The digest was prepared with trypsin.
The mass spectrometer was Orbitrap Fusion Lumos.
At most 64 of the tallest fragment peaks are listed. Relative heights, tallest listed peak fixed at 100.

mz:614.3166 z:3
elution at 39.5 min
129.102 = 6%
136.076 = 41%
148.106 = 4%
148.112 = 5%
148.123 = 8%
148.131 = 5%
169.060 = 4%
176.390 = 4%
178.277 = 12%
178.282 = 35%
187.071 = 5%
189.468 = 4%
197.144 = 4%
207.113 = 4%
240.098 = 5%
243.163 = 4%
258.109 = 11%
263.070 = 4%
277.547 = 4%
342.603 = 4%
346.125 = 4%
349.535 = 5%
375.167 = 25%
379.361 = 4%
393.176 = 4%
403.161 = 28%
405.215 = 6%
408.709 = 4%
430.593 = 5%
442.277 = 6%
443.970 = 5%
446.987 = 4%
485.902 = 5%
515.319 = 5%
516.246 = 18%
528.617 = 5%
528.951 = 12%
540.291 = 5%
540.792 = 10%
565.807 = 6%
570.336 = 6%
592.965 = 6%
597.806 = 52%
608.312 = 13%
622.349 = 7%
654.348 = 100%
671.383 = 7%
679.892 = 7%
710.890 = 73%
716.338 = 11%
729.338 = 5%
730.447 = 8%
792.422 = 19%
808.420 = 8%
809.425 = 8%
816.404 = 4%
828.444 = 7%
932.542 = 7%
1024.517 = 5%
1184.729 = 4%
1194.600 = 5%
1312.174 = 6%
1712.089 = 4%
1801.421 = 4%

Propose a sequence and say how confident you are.
EGAYLIDM(ox)TTSKPSLAK
Confidence in the match: almost certain, 99%

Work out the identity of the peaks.
y(5) 515.319, y(7) 730.447, y(9) 932.542, y(10)(2+) 540.291, y(11) 1194.600, y(11)(2+) 597.806, y(12)(2+) 654.348, y(13)(2+) 710.890, y(14)(2+) 792.422, y(14)(3+) 528.617, b(2) 187.071, b(3) 258.109, y(1)-H2O 129.102, y(11)-CH4SO(2+) 565.807, y(12)-CH4SO(2+) 622.349, b(2)-H2O 169.060, b(3)-H2O 240.098, b(4)-H2O 403.161, b(5)-H2O 516.246, precursor-H2O(3+) 608.312, DM(ox) internal 263.070, GAYL internal 405.215, immonium Y 136.076